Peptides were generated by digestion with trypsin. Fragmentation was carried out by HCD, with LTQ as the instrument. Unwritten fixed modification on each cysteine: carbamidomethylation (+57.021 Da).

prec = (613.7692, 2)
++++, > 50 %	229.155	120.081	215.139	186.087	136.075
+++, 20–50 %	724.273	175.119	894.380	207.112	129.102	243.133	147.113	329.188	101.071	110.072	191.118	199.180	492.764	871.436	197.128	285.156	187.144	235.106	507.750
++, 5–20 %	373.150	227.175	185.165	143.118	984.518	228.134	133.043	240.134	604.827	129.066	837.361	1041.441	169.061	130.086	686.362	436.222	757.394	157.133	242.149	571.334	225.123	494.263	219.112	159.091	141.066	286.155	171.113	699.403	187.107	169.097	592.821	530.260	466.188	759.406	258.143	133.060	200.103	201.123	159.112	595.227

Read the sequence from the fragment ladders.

For the precursor at m/z 613.7692 in charge state 2+, the neutral mass is 1225.524 Da.

Beginning at water plus a proton (19.018), read the y ions from the C-terminus:
y1 175.119: +156.101 = R
y3 466.188: +291.069 = tentatively C(+57.02) + M, order unknown
y4 595.227: +129.039 = E
y5 724.273: +129.046 = E
y6 837.361: +113.088 = L/I
y7 894.380: +57.019 = G
y8 1041.441: +147.061 = F
Last y ion to whole peptide (MH+): 185.09 = tentatively A + N, or G + Q, order unknown

That gives [gap 185.09]FGLEE[gap 291.069]R; these steps do not settle the rest. L stands for leucine or isoleucine, which have the same mass.

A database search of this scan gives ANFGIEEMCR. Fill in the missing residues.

- AN: calculated 185.080, observed 185.09
- MC[Carbamidomethyl]: calculated 291.071, observed 291.069
Its calculated mass is 1225.522 Da, and the precursor gives 1225.524.

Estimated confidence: confident, 99%
Fragment annotation:
120.081: imm. F
133.043: imm. C(cam)
169.061: b2-NH3
175.119: y1
186.087: b2
373.150: b4-NH3
466.188: y3
595.227: y4
724.273: y5
837.361: y6
894.380: y7
1041.441: y8